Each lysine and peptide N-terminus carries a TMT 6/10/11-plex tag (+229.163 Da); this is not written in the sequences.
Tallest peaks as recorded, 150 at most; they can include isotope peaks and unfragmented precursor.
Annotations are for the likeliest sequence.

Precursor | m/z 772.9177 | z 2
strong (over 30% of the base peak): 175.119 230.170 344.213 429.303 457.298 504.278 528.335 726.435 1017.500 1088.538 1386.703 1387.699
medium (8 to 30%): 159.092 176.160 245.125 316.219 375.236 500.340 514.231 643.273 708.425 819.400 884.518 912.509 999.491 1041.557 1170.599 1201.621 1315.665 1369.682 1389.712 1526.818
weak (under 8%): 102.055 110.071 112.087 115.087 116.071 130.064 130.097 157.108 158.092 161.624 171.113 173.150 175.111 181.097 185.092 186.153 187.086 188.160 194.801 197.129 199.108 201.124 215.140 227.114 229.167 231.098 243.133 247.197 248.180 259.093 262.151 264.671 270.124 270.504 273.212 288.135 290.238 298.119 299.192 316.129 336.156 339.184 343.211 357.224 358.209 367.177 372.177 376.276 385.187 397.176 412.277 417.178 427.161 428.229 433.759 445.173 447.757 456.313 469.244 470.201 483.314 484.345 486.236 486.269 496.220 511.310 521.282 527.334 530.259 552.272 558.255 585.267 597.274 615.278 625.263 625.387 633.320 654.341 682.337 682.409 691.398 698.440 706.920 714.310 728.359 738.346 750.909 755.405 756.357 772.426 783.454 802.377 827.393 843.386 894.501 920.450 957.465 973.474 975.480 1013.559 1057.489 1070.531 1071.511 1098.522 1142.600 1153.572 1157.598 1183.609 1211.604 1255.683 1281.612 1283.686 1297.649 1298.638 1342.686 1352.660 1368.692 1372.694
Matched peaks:
175.119 → y1 +R
262.151 → y2 +S
375.236 → y3 +L
504.278 → y4 +E
633.320 → y5 +E
819.400 → y6 +W
920.450 → y7 +T
1017.500 → y8 +P
1088.538 → y9 +A
1201.621 → y10 +L
344.213 → b1 +N
457.298 → b2 +L
528.335 → b3 +A
625.387 → b4 +P
726.435 → b5 +T
912.509 → b6 +W
1041.557 → b7 +E
1170.599 → b8 +E
1283.686 → b9 +L
157.108 → y1-18
158.092 → y1-17
245.125 → y2-17
357.224 → y3-18
358.209 → y3-17
486.269 → y4-18
802.377 → y6-17
999.491 → y8-18
1070.531 → y9-18
1071.511 → y9-17
1183.609 → y10-18
511.310 → b3-17
708.425 → b5-18
894.501 → b6-18
1153.572 → b8-17
316.219 → a1
429.303 → a2
500.340 → a3
698.440 → a5
884.518 → a6
1013.559 → a7
1142.600 → a8
1255.683 → a9
171.113 → int(PT-28)
181.097 → int(PT-18)
199.108 → int(PT)
201.124 → int(LS)
215.140 → int(EL-28)
231.098 → int(EE-28)
243.133 → int(EL)
259.093 → int(EE)
270.124 → int(TW-18)
288.135 → int(TW)
298.119 → int(WE-18)
316.129 → int(WE)
367.177 → int(PTW-18)
372.177 → int(EEL)
385.187 → int(PTW)
417.178 → int(TWE)
427.161 → int(WEE-18)
445.173 → int(WEE)
514.231 → int(PTWE)
558.255 → int(WEEL)
643.273 → int(PTWEE)
756.357 → int(PTWEEL)
102.055 → imm. E
112.087 → imm. R-17
159.092 → imm. W
230.170 → tag ion
What it could be:
1. NLAPTWEELSR (99%)
Calculated monoisotopic mass: 1543.8197 Da; Precursor mass error: +0.7 ppm; Matched intensity: 71%; Neutral mass: 1543.821 Da; Stretches of unproven order: none

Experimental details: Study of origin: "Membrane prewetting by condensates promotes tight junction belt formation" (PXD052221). Biological source: Canis lupus familiaris. Sample details: strain: MDCK-II. The proteins underwent trypsin digestion. Instrument for these spectra: Orbitrap Fusion Lumos.